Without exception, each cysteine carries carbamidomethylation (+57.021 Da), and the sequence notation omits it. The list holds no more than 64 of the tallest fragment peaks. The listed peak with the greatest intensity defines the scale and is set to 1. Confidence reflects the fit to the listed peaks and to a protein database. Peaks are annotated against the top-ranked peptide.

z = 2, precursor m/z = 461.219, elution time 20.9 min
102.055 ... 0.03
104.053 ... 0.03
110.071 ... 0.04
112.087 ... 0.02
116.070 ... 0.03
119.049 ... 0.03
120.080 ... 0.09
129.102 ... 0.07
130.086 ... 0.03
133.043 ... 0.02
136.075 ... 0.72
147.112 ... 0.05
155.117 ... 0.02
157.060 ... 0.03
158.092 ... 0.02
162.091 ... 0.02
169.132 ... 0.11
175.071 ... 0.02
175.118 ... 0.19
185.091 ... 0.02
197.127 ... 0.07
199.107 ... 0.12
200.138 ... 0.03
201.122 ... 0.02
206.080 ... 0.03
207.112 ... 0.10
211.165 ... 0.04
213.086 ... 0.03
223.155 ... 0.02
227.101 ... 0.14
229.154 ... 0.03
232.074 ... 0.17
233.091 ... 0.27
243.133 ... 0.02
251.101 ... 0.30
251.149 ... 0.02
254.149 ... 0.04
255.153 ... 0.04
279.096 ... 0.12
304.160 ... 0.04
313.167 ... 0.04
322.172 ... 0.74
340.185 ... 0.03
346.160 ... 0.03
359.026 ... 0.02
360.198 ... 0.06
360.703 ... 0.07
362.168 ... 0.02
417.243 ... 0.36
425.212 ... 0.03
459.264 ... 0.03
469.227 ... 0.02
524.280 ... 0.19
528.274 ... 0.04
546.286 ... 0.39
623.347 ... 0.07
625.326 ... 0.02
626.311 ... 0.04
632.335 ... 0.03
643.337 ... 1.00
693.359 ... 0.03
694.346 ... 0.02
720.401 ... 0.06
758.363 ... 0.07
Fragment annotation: 175.118 = y1 +R, 304.160 = y2 +E, 417.243 = y3 +L, 546.286 = y4 +E, 643.337 = y5 +P, 322.172 = y5^2, 758.363 = y6 +D, 279.096 = b2 +YD, 158.092 = y1-NH3, 528.274 = y4-H2O, 625.326 = y5-H2O, 626.311 = y5-NH3, 313.167 = y5-H2O^2, 251.101 = a2, 185.091 = int(DP-CO), 199.107 = int(PE-CO), 213.086 = int(DP), 227.101 = int(PE), 243.133 = int(EL), 340.185 = int(PEL), 469.227 = int(PELE), 102.055 = E immonium, 112.087 = R-NH3 immonium, 136.075 = Y immonium
Rank 1: YDPELER
ID confidence: 0.99
Modifications: none; Chemical formula: C40H60N10O15; Cleavages seen: 6 of 6; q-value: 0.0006; From protein: Transgelin (LOC116290234, A0A6P8HBT5); Protein positions: 22-28; Observed mass: 920.423 Da

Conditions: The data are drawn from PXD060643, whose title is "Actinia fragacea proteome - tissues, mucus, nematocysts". The origin of the sample is Actinia fragacea. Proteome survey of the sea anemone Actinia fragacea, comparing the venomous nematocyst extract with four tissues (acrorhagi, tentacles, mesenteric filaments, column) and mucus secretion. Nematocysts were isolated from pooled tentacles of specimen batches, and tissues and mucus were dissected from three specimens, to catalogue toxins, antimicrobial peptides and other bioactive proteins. Sample conditions: extract: SDT buffer protein extract, trypsin digest. The digestion used trypsin. Instrument: Q Exactive HF.